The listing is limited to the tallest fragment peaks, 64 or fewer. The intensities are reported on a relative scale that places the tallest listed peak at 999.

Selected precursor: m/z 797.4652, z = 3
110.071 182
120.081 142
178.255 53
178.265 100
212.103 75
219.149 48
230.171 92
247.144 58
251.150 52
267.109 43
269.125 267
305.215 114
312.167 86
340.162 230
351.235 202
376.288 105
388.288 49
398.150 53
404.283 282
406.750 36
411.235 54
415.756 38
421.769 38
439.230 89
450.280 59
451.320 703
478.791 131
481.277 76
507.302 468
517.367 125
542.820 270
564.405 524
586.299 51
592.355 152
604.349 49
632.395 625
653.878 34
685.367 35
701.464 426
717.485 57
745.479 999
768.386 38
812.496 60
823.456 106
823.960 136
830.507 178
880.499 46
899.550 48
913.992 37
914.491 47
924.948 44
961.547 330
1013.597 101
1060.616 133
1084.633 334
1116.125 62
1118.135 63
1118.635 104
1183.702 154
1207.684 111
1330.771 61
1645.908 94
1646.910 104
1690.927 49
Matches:
1) (tmtpro)-VIDLPGGGAVFVMEHLK(tmtpro) (very high)
Intensity explained: 79% | Bonds covered: 14 of 16 | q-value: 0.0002 | Source protein: Fructosamine-3-kinase (Fn3k, Q9ER35) | Taxon: Mus musculus | Neutral mass: 2389.374 Da
Assigned peaks: 451.320 y1, 564.405 y2, 701.464 y3, 351.235 y3²⁺, 830.507 y4, 415.756 y4²⁺, 961.547 y5, 481.277 y5²⁺, 1060.616 y6, 1207.684 y7, 604.349 y7²⁺, 653.878 y8²⁺, 1645.908 y13, 823.456 y13²⁺, 404.283 b1, 517.367 b2, 632.395 b3, 745.479 b4, 899.550 b6, 1013.597 b8, 1084.633 b9, 1183.702 b10, 1330.771 b11, 913.992 b15²⁺, 812.496 y4-H2O, 406.750 y4-H2O²⁺, 376.288 a1, 717.485 a4, 212.103 internal PGG, 219.149 internal VF-CO, 247.144 internal VF, 251.150 internal HL, 267.109 internal EH, 269.125 internal PGGG, 340.162 internal PGGGA, 398.150 internal MEH, 439.230 internal PGGGAV, 110.071 immonium H, 120.081 immonium F, 305.215 whole tag, 823.960 y13²⁺ isotope, 914.491 b15²⁺ isotope, 1646.910 y13 isotope

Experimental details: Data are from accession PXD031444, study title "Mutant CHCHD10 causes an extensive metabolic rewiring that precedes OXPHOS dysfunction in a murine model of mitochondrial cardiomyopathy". Organism: Mus musculus. Sample details: material: heart. Proteins were cut into peptides with trypsin. Instrument: Orbitrap Fusion Lumos (fragmentation by HCD).